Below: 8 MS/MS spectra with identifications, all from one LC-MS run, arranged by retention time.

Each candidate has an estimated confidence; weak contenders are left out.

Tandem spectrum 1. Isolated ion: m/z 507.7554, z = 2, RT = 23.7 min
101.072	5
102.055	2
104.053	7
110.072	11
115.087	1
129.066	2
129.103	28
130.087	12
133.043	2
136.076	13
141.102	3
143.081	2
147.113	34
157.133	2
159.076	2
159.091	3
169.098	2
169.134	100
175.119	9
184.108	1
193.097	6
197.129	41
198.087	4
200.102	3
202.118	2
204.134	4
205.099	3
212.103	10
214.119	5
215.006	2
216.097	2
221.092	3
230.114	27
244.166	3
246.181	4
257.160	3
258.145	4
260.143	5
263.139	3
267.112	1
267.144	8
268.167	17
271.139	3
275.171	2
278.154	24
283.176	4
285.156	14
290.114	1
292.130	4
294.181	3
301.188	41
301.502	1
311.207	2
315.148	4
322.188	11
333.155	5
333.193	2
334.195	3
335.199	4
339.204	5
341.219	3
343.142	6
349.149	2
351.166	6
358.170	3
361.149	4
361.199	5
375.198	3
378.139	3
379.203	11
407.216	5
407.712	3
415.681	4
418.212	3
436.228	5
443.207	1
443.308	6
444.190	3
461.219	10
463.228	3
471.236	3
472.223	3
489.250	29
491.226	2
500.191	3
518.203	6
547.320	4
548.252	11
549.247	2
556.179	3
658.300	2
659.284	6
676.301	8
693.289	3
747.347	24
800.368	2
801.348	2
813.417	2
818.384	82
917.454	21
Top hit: PVAAQSC[+57.0215]PGK (prob. 0.99)
PTMs: carbamidomethylation on C7
Elemental formula: C42H71N13O14S
Calculated monoisotopic mass: 1013.4964 Da
Intensity explained: 57%
Taxon: Gallus gallus
Residues whose order the peaks leave open: none
Fragment assignments:
Q immonium 101.072
internal AA-CO 115.087
y_1-H2O 129.103
y_1-NH3 130.087
C(cam) immonium 133.043
internal AA 143.081
y_1 147.113
a_2 169.134
b_2 197.129
internal QS-H2O 198.087
internal AQ 200.102
y_2 204.134
internal QS 216.097
b_3 268.167
internal AAQ 271.139
y_3-H2O 283.176
y_3 301.188
a_4 311.207
b_4 339.204
internal AAQS 358.170
y_4-H2O 443.207
y_4-NH3 444.190
y_4 461.219
y_5 548.252
y_6-H2O 658.300
y_6-NH3 659.284
y_7 747.347
y_8-H2O 800.368
y_8 818.384
y_9 917.454

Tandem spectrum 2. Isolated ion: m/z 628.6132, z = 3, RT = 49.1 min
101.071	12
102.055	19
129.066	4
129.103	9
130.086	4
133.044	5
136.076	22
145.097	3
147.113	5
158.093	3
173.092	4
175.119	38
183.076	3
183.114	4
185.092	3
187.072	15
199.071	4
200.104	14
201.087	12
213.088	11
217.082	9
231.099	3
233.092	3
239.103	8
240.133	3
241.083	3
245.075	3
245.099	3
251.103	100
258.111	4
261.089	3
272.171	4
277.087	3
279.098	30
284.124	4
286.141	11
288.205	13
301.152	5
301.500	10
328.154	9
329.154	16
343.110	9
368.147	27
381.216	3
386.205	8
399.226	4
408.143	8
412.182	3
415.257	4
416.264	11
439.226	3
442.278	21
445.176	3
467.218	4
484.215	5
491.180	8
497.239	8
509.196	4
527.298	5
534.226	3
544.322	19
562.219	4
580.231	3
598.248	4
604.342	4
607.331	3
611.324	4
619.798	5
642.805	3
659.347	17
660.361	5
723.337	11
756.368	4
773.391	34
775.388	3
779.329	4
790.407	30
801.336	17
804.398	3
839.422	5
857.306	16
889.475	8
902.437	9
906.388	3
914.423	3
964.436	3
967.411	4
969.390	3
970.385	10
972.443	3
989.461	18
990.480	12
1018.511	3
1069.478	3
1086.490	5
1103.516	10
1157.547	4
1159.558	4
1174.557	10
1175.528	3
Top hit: DYETAQANSENDQQIR via the M+2 peak (prob. 0.99)
PTMs: none
Elemental formula: C75H116N24O33
Calculated monoisotopic mass: 1880.8137 Da
Intensity explained: 53%
Taxon: Gallus gallus
Residues whose order the peaks leave open: D1-Y2
Fragment assignments:
Q immonium 101.071
E immonium 102.055
Y immonium 136.076
internal TA-CO 145.097
y_1-NH3 158.093
internal TA 173.092
y_1 175.119
internal SE-H2O 199.071
internal AQ 200.104
internal ET-H2O 213.088
internal SE 217.082
internal ET 231.099
a_2 251.103
b_2-H2O 261.089
b_2 279.098
y_2 288.205
internal TAQ 301.152
b_3 408.143
y_3 416.264
b_4-H2O 491.180
b_4 509.196
y_4-NH3 527.298
y_4 544.322
b_5-H2O 562.219
b_5 580.231
y_11-H2O++ 642.805
y_5 659.347
y_6-NH3 756.368
y_6 773.391
b_7 779.329
y_7 902.437
y_8-NH3 972.443
y_8 989.461
y_9-NH3 1086.490
y_9 1103.516
y_10-NH3 1157.547
y_10 1174.557

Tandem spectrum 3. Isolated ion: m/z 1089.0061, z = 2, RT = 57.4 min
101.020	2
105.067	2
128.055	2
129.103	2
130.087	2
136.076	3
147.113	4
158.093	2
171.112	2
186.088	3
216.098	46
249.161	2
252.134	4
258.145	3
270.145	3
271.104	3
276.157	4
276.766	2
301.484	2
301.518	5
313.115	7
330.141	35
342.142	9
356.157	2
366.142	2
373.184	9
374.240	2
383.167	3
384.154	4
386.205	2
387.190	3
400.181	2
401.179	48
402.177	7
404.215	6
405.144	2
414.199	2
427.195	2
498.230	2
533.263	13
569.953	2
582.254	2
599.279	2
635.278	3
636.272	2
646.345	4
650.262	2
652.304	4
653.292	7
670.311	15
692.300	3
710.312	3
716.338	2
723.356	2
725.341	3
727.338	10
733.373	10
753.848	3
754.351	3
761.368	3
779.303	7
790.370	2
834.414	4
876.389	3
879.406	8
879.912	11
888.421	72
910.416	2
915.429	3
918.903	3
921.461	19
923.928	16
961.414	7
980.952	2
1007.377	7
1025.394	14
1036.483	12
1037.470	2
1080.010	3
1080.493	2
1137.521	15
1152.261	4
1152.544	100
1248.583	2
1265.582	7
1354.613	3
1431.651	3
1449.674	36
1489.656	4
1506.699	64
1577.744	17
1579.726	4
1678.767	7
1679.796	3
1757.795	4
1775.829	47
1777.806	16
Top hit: SQNAPTAGPSQTDSTSLEQEK via the M+1 peak (prob. 0.99)
PTMs: none
Elemental formula: C87H142N26O39
Calculated monoisotopic mass: 2174.9927 Da
Intensity explained: 72%
Taxon: Gallus gallus
Residues whose order the peaks leave open: S1-Q2, P9-S10
Fragment assignments:
y_1-H2O 129.103
y_1-NH3 130.087
y_1 147.113
internal NA-CO 158.093
internal NA 186.088
b_2 216.098
internal APT-H2O 252.134
y_2-H2O 258.145
internal APT 270.145
y_2 276.157
b_3-NH3 313.115
b_3 330.141
a_4 373.184
b_4-H2O 383.167
b_4-NH3 384.154
y_3-H2O 386.205
y_3-NH3 387.190
b_4 401.179
y_3 404.215
internal PSQT 414.199
b_5 498.230
y_4 533.263
b_6-NH3 582.254
b_6 599.279
y_5 646.345
b_7-H2O 652.304
b_7-NH3 653.292
b_7 670.311
b_8-NH3 710.312
y_6-NH3 716.338
y_13++ 725.341
b_8 727.338
y_6 733.373
y_14++ 753.848
y_14++ isotope 754.351
y_7 834.414
y_17-H2O++ 879.406
y_17-NH3++ 879.912
y_17++ 888.421
y_18-NH3++ 915.429
y_8 921.461
y_18++ 923.928
y_19++ 980.952
y_9 1036.483
p-NH3++ 1080.010
y_10 1137.521
y_11-NH3 1248.583
y_11 1265.582
y_13-H2O 1431.651
y_13 1449.674
y_14-NH3 1489.656
y_14 1506.699
y_15 1577.744
y_16 1678.767
y_17-H2O 1757.795
y_17 1775.829

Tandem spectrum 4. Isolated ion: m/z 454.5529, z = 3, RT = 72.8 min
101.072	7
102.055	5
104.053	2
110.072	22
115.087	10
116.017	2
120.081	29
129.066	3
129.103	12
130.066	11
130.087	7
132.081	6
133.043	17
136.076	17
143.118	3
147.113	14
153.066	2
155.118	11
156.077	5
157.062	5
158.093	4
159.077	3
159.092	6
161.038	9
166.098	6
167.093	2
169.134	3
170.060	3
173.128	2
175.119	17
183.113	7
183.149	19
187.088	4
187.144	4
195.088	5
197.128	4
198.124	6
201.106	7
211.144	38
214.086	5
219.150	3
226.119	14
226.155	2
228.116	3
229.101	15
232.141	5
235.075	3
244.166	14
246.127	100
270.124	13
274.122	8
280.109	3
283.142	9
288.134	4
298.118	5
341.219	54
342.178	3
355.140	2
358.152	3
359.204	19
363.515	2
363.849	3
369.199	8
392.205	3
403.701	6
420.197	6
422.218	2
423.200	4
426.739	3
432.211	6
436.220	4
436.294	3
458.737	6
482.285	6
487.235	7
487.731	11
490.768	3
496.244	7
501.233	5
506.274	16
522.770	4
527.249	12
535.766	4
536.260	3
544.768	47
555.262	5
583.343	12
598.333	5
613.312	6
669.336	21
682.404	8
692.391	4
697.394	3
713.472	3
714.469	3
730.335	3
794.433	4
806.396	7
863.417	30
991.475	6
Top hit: C[+57.0215]LPQGHYFPSR (prob. 0.99)
PTMs: carbamidomethylation on C1
Elemental formula: C61H88N18O16S
Calculated monoisotopic mass: 1360.6346 Da
Intensity explained: 57%
Taxon: Gallus gallus
Residues whose order the peaks leave open: C1-L2, P9-S10
Fragment assignments:
Q immonium 101.072
H immonium 110.072
F immonium 120.081
a_1 133.043
Y immonium 136.076
y_1-NH3 158.093
internal GH-CO 167.093
y_1 175.119
internal LP-CO 183.149
internal GH 195.088
internal PQ-CO 198.124
internal LP 211.144
internal PQ 226.119
a_2 246.127
b_2 274.122
internal PQG 283.142
y_3-NH3 342.178
internal GHY 358.152
y_3 359.204
y_9+++ 363.515
y_9+++ isotope 363.849
y_6++ 403.701
internal PQGH 420.197
y_7++ 432.211
y_8-H2O++ 487.235
y_8-NH3++ 487.731
y_8++ 496.244
y_4 506.274
y_9-H2O++ 535.766
y_9-NH3++ 536.260
y_9++ 544.768
y_5 669.336
internal PQGHYF 730.335
y_6 806.396
y_7 863.417
y_8 991.475

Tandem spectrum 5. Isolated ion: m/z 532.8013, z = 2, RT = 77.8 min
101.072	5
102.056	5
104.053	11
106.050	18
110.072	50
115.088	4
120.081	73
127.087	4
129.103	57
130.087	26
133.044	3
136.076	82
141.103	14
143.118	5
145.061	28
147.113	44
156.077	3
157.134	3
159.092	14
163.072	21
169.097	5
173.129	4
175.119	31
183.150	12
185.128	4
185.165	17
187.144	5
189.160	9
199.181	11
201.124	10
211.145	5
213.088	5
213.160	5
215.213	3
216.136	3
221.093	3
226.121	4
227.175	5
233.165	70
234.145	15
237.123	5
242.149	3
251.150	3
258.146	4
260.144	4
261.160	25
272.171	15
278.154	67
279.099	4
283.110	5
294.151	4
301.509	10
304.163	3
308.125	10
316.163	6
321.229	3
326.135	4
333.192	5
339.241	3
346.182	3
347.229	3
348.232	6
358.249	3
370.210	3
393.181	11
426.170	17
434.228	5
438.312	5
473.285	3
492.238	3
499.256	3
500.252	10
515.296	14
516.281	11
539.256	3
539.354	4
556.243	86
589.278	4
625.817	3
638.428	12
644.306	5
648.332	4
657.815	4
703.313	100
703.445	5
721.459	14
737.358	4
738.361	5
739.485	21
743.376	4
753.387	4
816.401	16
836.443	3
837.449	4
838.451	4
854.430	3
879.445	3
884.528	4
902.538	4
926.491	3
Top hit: KPIVTVTYGS (prob. 0.95)
PTMs: none
Elemental formula: C49H81N11O15
Calculated monoisotopic mass: 1063.5914 Da
Intensity explained: 16%
Taxon: Gallus gallus
Peptide ends: one end was not made by the enzyme
Residues whose order the peaks leave open: K1-I3
Fragment assignments:
y_1 106.050
Y immonium 136.076
y_2-H2O 145.061
y_2 163.072
y_3-H2O 308.125
b_3-H2O 321.229
y_3 326.135
b_3 339.241
b_4 438.312
b_5 539.354
b_6 638.428
b_7-H2O 721.459
b_8-H2O 884.528
b_8 902.538

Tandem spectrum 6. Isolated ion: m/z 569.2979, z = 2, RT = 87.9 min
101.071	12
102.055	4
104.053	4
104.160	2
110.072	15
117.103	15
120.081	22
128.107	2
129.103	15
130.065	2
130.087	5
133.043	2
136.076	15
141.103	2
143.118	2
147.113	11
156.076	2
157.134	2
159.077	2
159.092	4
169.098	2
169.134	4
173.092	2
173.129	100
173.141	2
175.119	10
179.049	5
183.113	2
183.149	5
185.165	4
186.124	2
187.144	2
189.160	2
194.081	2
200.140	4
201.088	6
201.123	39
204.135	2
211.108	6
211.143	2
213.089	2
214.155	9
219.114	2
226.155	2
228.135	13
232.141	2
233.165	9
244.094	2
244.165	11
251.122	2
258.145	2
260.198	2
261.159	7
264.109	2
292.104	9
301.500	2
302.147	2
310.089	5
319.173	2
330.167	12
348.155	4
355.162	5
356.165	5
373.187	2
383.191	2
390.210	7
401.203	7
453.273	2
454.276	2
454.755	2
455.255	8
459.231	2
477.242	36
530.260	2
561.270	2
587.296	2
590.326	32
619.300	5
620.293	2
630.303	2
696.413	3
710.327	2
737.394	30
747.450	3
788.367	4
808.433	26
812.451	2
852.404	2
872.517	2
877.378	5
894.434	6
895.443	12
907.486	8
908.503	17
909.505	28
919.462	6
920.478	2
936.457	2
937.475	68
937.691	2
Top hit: TVEAFISASGR (prob. 0.99)
PTMs: none
Elemental formula: C49H80N14O17
Calculated monoisotopic mass: 1136.5826 Da
Intensity explained: 56%
Peptide ends: one end was not made by the enzyme
Residues whose order the peaks leave open: T1-V2
Fragment assignments:
E immonium 102.055
F immonium 120.081
internal SA 159.077
internal EA-CO 173.092
a_2 173.129
y_1 175.119
b_2-H2O 183.113
internal EA 201.088
b_2 201.123
internal AF 219.114
y_2 232.141
internal FI-CO 233.165
internal FI 261.159
y_3-NH3 302.147
y_3 319.173
b_3 330.167
internal EAF 348.155
y_4-NH3 373.187
b_4-H2O 383.191
y_4 390.210
b_4 401.203
y_5-H2O 459.231
y_5 477.242
b_5-H2O 530.260
y_6 590.326
y_7 737.394
y_8 808.433
y_9-H2O 919.462
y_9 937.475

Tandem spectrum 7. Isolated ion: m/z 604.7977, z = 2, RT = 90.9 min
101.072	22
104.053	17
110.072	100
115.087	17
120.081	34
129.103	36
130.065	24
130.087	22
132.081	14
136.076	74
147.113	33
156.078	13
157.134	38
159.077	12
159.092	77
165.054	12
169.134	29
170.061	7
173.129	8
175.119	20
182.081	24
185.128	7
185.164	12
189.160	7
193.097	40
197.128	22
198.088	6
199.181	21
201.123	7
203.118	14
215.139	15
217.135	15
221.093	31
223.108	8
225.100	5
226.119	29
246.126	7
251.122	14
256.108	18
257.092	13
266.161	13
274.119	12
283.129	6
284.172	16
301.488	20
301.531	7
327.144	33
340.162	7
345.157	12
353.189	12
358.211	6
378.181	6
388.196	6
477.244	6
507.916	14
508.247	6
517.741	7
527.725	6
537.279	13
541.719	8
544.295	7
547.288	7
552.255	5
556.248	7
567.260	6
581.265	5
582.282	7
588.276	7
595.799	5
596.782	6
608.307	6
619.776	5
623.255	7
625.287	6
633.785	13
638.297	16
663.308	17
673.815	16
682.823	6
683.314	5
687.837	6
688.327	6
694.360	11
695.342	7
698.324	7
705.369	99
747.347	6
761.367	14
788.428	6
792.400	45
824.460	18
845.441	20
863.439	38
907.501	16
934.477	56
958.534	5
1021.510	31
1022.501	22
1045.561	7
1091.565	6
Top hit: WSAASPASFAGR via the M+1 peak (prob. 0.99)
PTMs: none
Elemental formula: C54H78N16O16
Calculated monoisotopic mass: 1206.5782 Da
Intensity explained: 29%
Taxon: Gallus gallus
Residues whose order the peaks leave open: P6-A7, S8-G11
Fragment assignments:
F immonium 120.081
W immonium 159.092
y_1 175.119
a_2 246.126
b_2-H2O 256.108
b_2 274.119
b_3-H2O 327.144
b_3 345.157
y_7++ 353.189
y_5 537.279
y_7 705.369
y_8 792.400
y_9 863.439
y_10 934.477
y_11 1021.510

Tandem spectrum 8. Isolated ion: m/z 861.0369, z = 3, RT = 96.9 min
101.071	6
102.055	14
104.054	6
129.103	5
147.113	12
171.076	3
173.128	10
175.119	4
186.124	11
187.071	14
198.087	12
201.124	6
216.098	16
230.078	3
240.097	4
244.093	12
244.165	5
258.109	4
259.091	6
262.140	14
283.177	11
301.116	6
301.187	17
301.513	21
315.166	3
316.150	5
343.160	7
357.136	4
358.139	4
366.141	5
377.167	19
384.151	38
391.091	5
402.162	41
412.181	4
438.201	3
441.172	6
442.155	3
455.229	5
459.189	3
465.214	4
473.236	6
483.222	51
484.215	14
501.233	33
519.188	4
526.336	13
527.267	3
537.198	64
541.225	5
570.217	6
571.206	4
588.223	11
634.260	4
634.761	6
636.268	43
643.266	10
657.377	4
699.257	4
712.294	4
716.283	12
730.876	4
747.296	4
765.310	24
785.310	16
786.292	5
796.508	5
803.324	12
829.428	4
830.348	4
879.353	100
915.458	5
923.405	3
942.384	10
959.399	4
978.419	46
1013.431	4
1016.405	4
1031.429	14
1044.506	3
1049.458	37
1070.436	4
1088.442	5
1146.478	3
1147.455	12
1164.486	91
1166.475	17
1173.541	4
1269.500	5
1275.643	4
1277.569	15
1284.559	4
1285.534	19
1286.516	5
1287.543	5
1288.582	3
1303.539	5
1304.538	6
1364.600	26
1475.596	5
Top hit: ADNTVGGNTEEQSIDAVNEVC[+57.0215]DDK via the M+1 peak (prob. 0.99)
PTMs: carbamidomethylation on C21
Elemental formula: C101H162N30O47S
Calculated monoisotopic mass: 2579.0929 Da
Intensity explained: 72%
Taxon: Gallus gallus
Residues whose order the peaks leave open: A1-D2, G6-E10
Fragment assignments:
Q immonium 101.071
E immonium 102.055
y_1-H2O 129.103
y_1 147.113
internal TV-CO 173.128
b_2 187.071
internal NT-H2O 198.087
internal TV 201.124
internal NT 216.098
internal DN 230.078
internal EQ-H2O 240.097
internal NE 244.093
internal EQ 258.109
internal EE 259.091
y_2 262.140
b_3 301.116
internal NTV 315.166
internal SID 316.150
internal VNE 343.160
y_3 377.167
b_4-H2O 384.151
internal C[+57.0215]DD 391.091
b_4 402.162
a_5 473.236
b_5-H2O 483.222
b_5 501.233
y_4-H2O 519.188
y_4 537.198
b_6-NH3 541.225
y_5 636.268
b_8-NH3 712.294
y_6-H2O 747.296
y_6 765.310
y_7 879.353
b_10-NH3 942.384
b_10 959.399
y_8 978.419
y_9 1049.458
b_11-H2O 1070.436
b_11 1088.442
y_10-H2O 1146.478
y_10-NH3 1147.455
y_10 1164.486
y_11 1277.569
b_13-H2O 1285.534
b_13-NH3 1286.516
b_13 1303.539
b_13 isotope 1304.538
y_12 1364.600

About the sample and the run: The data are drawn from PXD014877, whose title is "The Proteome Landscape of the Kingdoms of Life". Recorded for this sample: organism: Gallus gallus; fraction: high-pH fraction 7. The enzyme used for digestion was trypsin. The peptide ions were fragmented by HCD; the mass spectrometer was Q Exactive.